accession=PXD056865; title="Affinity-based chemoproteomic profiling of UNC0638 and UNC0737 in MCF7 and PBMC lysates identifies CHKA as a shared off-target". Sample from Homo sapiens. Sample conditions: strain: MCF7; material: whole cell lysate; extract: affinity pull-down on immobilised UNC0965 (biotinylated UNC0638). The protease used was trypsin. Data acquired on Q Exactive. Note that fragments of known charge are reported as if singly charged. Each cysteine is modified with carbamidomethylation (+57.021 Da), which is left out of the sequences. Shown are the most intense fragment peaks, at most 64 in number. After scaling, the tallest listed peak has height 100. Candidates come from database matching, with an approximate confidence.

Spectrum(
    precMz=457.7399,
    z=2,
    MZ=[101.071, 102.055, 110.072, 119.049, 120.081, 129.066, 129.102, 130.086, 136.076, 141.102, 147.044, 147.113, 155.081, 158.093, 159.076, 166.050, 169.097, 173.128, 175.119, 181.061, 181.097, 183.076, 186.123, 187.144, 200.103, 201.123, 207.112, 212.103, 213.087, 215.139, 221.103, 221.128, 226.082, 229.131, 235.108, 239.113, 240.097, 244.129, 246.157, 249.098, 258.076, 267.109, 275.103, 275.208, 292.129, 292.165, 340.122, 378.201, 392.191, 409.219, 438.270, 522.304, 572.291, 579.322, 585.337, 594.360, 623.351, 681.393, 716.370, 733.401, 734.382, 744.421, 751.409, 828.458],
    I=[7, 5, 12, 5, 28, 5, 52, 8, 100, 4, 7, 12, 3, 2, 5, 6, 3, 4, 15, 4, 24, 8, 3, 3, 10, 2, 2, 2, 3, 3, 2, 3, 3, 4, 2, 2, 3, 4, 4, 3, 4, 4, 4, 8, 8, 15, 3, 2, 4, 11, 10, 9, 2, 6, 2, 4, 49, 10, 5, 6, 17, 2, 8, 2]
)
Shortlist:
#1 YQTLYAR (high, 99%)
Elemental formula: C42H63N11O12
Calculated mass: 913.4658 Da
Mass error: -0.6 ppm
Matched intensity: 46%
Bonds covered: 6 of 6
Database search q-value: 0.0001
Protein: Spindle and kinetochore-associated protein 2 (SKA2, Q8WVK7)
Identified fragments: [(175.12, "y1+"), (246.16, "y2+"), (409.22, "y3+"), (522.30, "y4+"), (623.35, "y5+"), (751.41, "y6+"), (292.13, "b2+"), (158.09, "y1-NH3+"), (229.13, "y2-NH3+"), (392.19, "y3-NH3+"), (733.40, "y6-H2O+"), (734.38, "y6-NH3+"), (275.10, "b2-NH3+"), (187.14, "TL-CO internal"), (207.11, "YA-CO internal"), (215.14, "TL internal"), (235.11, "YA internal"), (378.20, "TLY internal"), (101.07, "Q immonium"), (136.08, "Y immonium")]